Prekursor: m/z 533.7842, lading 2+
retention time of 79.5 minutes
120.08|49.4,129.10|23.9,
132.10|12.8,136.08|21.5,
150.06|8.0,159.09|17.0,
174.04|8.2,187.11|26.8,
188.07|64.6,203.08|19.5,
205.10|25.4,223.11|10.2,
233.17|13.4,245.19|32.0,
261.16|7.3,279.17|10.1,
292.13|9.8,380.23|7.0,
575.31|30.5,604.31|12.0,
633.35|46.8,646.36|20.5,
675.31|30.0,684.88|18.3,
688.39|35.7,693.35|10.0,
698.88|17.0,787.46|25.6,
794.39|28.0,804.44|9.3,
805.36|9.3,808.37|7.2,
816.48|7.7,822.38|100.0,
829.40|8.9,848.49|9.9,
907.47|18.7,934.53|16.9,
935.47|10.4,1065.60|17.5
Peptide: MSKQEAFLL [0.98]
Modifications: none | Monoisotopic mass: 1065.5529 Da | Error: +0.9 ppm | Explained intensity: 35% | Cleavages seen: 4 of 8 | Source protein: Spectrin alpha chain, non-erythrocytic 1 (SPTAN1, Q13813) | Position in protein: 483-491 | Taxon: Homo sapiens | Observed mass: 1065.554 Da
Labelled peaks:
* 822.38 = b(7)
* 120.08 = F immonium
* 245.19 = y(2)
* 675.31 = b(6)
* 794.39 = a(7)
* 907.47 = a(8)
* 132.10 = y(1)
* 935.47 = b(8)
* 848.49 = y(7)
* 805.36 = b(7)-NH3

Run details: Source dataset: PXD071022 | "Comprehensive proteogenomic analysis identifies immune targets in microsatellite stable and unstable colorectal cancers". Derived from Homo sapiens. Sample details: material: primary tumor tissue (colon); clinical group: colorectal adenocarcinoma; extract: HLA class I peptides (W6/32 immunoprecipitation). Data were acquired on peptides that had not been treated with a protease. Data acquired on Orbitrap Ascend.